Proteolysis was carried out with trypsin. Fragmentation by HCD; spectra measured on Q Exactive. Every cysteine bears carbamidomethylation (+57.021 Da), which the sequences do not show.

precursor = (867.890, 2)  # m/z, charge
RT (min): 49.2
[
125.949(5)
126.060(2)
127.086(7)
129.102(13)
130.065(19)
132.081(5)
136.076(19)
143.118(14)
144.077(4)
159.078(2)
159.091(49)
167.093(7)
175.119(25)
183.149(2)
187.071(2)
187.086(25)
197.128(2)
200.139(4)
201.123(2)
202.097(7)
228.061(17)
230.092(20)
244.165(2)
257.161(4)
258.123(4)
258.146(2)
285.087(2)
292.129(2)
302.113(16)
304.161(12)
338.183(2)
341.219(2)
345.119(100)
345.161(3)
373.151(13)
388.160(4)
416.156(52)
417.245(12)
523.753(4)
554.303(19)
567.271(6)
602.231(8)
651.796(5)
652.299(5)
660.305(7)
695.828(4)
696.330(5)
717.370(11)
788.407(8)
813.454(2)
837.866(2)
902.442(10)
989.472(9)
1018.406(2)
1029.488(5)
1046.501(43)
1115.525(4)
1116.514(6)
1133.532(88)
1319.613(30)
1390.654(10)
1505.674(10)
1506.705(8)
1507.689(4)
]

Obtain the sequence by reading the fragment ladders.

Neutral precursor mass: 1733.765 Da, from m/z 867.890 at charge 2+.

y ions: C-terminus first, starting mass water plus a proton (19.018):
y1 175.119: +156.101 = R
y2 304.161: +129.042 = E
y3 417.245: +113.084 = L/I
y4 554.303: +137.058 = H
y5 717.370: +163.067 = Y
y6 788.407: +71.037 = A
y7 902.442: +114.035 = N
y8 989.472: +87.030 = S
y9 1046.501: +57.029 = G
y10 1133.532: +87.031 = S
y11 1319.613: +186.081 = W
y12 1390.654: +71.041 = A
y13 1505.674: +115.020 = D
Last y -> MH+ (whole peptide): 229.10 = a gap (could be Q + T, in either order)

b ladder from the N-terminus, baseline proton = 1.007:
b? 230.092: +229.085 = a gap (could be D + N, in either order)
b? 345.119: +115.027 = D
b? 416.156: +71.037 = A
b? 602.231: +186.075 = W
b? 1018.406: +416.175 = a stretch that the mass alone does not identify

Together the steps give (229.085 Da)DAWSGSNAYHLER, with each open stretch written as its mass. I and L are not distinguished.

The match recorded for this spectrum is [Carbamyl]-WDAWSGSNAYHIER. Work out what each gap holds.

229.085 Da is [Carbamyl]-W, whose residues add up to 229.085.
Peptide mass: 1733.755 Da (calculated).

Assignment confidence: fairly high, 90%
Marked peaks: y(1) 175.119 | y(2) 304.161 | y(3) 417.245 | y(4) 554.303 | y(5) 717.370 | y(6) 788.407 | y(7) 902.442 | y(8) 989.472 | y(9) 1046.501 | y(9)++ 523.753 | y(10) 1133.532 | y(10)++ 567.271 | y(11) 1319.613 | y(11)++ 660.305 | y(12) 1390.654 | y(12)++ 695.828 | y(13) 1505.674 | b(1) 230.092 | b(2) 345.119 | b(3) 416.156 | b(4) 602.231 | b(9) 1018.406 | y(10)-H2O 1115.525 | y(10)-NH3 1116.514 | y(11)-NH3++ 651.796 | a(1) 202.097 | a(3) 388.160 | internal DA-CO 159.078 | internal DA 187.071 | internal AW 258.123 | internal DAW 373.151 | immonium Y 136.076 | immonium W 159.091 | y(11)-NH3++ 13C 652.299 | y(12)++ 13C 696.330